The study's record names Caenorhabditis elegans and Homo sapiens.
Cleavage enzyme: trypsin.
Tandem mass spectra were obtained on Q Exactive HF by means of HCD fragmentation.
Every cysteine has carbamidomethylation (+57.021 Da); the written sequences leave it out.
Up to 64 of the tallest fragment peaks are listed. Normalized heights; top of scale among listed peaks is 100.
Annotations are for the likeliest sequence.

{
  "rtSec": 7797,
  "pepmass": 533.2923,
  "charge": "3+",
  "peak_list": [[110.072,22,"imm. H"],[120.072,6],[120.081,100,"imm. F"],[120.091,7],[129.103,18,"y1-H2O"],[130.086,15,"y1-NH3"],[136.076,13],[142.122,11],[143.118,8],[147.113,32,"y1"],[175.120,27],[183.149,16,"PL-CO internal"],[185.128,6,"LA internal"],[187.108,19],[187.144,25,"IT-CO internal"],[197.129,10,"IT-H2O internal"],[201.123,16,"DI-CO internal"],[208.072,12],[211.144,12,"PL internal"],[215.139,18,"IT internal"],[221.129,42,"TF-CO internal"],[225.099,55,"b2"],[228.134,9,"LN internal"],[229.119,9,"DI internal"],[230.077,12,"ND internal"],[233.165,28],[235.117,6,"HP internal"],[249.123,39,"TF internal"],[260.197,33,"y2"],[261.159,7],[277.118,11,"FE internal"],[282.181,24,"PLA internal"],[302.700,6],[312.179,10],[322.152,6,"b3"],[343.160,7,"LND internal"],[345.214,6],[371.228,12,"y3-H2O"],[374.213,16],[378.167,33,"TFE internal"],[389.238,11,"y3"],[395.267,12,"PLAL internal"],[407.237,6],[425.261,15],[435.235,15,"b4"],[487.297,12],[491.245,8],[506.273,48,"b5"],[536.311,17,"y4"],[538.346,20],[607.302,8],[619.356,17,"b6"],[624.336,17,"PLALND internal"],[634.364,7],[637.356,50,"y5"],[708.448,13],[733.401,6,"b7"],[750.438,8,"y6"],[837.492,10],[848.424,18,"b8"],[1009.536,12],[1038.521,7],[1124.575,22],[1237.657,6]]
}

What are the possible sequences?
SHPLALNDITFEIK 99%

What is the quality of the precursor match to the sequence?
+2.4 ppm, based on a calculated m/z of 533.2910.